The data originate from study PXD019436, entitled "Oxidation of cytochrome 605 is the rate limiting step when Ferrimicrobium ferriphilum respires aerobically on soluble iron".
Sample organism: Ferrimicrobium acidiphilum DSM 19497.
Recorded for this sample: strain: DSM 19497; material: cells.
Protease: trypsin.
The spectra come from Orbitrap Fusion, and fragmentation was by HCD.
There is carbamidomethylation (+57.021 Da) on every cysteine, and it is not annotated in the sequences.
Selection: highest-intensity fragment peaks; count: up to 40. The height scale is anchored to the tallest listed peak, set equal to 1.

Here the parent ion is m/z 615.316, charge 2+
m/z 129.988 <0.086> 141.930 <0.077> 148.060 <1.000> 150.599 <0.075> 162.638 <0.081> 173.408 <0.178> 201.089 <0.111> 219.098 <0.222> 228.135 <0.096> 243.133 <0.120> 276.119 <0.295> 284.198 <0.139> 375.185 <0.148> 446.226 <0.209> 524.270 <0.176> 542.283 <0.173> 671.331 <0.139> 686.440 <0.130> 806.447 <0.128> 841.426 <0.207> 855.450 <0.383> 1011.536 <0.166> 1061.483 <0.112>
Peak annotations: y1 148.06 | b8 855.45 | y3 276.12 | y2 219.10 | y5 446.23 | b5-H2O 524.27 | b5 542.28 | b10 1011.54 | y4 375.19 | b3 284.20 | internal-LE 243.13 | y2-H2O 201.09 | internal-AVG 228.14
Rank 1: GLLEELEAVGAE - almost certain
Monoisotopic mass: 1228.6187 Da | Explained intensity: 73% | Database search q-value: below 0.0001 | From protein: Putative hydrolase YutF (yutF, A0A0D8FXI2) | Residues: 89-100 | Peptide ends: one end was not made by the enzyme